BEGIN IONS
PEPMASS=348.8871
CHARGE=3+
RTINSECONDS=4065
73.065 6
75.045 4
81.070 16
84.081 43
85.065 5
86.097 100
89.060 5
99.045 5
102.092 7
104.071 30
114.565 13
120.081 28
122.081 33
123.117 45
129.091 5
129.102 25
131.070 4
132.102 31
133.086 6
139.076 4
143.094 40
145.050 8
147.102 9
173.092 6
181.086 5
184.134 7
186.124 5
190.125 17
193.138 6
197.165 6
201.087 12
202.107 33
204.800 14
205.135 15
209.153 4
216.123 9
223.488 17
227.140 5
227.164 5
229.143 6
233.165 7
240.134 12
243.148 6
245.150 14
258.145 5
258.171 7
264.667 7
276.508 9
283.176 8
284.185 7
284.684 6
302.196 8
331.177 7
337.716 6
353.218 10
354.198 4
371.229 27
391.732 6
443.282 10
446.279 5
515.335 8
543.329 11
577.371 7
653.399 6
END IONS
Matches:
1) KELPGKFLL, probability 0.99
Calculated mass: 1043.6379 Da | Mass error: +1.5 ppm | Share of listed intensity explained: 37% | Bonds covered: 5 of 8 | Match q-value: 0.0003 | Source protein: Transcription elongation factor SPT6 (SUPT6H, Q7KZ85) | Position in protein: 1466-1474 | Taxon: Homo sapiens
Labelled peaks: 84.081 (Imm-K-NH3), 86.097 (Imm-L/I), 120.081 (Imm-F), 132.102 (y1), 240.134 (b2-H2O), 258.145 (b2), 283.176 (PGK internal), 337.716 (y6^2+), 353.218 (b3-H2O), 354.198 (b3-NH3), 371.229 (b3), 391.732 (b7-H2O^2+), 446.279 (GKFL internal), 543.329 (PGKFL internal), 577.371 (y5), 653.399 (b6)

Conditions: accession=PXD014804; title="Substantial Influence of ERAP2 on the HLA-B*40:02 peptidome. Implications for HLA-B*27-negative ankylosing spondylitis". Sample origin: Homo sapiens. Conditions of this sample: strain: HMy2.C1R transfected with HLA-B*40:02; material: B lymphoblastoid cells; extract: HLA class I-bound peptides (W6/32 immunoaffinity, acid elution). Note that the peptides were measured with no protease digestion. Mass spectrometer Q Exactive, fragmentation HCD.